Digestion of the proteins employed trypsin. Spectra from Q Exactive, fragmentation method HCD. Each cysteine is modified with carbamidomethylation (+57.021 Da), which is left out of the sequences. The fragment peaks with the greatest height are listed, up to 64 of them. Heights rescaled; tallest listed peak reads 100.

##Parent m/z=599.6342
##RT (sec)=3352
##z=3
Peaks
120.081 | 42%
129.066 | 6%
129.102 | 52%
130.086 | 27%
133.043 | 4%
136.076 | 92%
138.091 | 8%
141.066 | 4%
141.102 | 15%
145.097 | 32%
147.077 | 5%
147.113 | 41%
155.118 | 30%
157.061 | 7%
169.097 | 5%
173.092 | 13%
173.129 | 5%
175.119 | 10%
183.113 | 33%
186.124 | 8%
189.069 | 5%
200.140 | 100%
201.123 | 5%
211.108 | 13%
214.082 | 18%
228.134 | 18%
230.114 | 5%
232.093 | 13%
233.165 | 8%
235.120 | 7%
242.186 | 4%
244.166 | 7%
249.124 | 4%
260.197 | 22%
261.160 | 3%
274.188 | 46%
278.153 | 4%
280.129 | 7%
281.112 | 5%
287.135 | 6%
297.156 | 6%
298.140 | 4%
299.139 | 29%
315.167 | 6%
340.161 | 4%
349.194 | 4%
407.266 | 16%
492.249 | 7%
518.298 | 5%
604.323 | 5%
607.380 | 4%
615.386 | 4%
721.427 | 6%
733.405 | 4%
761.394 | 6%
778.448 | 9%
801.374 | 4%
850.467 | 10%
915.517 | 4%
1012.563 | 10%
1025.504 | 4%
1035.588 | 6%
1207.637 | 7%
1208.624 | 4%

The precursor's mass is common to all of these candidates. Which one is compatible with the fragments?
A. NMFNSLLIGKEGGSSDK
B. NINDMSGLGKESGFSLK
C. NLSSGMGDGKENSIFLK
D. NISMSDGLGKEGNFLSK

It's C: NLSSGMGDGKENSIFLK.

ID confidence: 99%
What each peak is: 200.140 -> a2 | 129.102 -> y1-H2O | 120.081 -> imm. F | 147.113 -> y1 | 130.086 -> y1-NH3 | 260.197 -> y2 | 228.134 -> b2 | 214.082 -> int. SSG-H2O | 407.266 -> y3 | 211.108 -> b2-NH3 | 232.093 -> int. SSG | 850.467 -> y7 | 1207.637 -> y11 | 297.156 -> b3-H2O | 315.167 -> b3 | 721.427 -> y6 | 1035.588 -> y9 | 518.298 -> y9^2 | 604.323 -> y11^2 | 242.186 -> y2-H2O | 607.380 -> y5 | 298.140 -> b3-NH3